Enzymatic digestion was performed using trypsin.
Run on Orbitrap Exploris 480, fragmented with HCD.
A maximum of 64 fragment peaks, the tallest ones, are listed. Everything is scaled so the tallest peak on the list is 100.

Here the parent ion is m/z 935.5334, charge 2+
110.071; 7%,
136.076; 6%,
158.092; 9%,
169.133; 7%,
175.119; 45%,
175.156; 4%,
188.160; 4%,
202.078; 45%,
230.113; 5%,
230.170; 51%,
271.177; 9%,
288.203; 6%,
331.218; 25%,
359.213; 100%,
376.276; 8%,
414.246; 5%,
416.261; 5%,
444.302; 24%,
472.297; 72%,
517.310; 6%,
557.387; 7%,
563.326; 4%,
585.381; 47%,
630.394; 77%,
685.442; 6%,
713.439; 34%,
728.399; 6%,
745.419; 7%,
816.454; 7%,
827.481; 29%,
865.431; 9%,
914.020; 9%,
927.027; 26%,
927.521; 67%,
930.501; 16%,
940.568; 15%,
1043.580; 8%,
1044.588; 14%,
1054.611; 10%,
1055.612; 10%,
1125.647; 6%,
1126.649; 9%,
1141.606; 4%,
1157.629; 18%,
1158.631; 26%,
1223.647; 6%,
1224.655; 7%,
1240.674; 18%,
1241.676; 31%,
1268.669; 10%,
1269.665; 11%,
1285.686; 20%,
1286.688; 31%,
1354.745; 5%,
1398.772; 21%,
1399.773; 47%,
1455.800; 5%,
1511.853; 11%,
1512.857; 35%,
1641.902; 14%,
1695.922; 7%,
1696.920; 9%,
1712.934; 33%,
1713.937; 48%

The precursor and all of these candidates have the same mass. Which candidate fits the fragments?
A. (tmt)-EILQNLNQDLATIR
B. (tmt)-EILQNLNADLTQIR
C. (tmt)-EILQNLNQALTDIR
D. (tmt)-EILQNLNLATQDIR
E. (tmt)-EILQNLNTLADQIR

B, which is (tmt)-EILQNLNADLTQIR.

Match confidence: high
Annotation: {"359.21": "b1", "630.39": "y5", "472.30": "b2", "230.17": "tag ion", "585.38": "b3", "175.12": "y1", "713.44": "b4", "1286.69": "y11 iso1", "827.48": "b5", "927.03": "precursor-NH3^2", "331.22": "a1", "444.30": "a2", "1398.77": "y12", "1285.69": "y11", "1240.67": "b9", "1157.63": "y10", "930.50": "y8", "940.57": "b6", "1269.67": "y11-NH3 iso1", "1511.85": "y13", "1055.61": "b7 iso1", "1268.67": "y11-NH3", "1054.61": "b7", "271.18": "y2-NH3", "158.09": "y1-NH3", "1043.58": "y9", "816.45": "y7", "745.42": "y6", "557.39": "a3", "1224.66": "b9-NH3 iso1", "288.20": "y2", "517.31": "y4", "685.44": "a4", "1223.65": "b9-NH3", "1125.65": "b8", "728.40": "y6-NH3", "416.26": "y3", "230.11": "internal TQ"}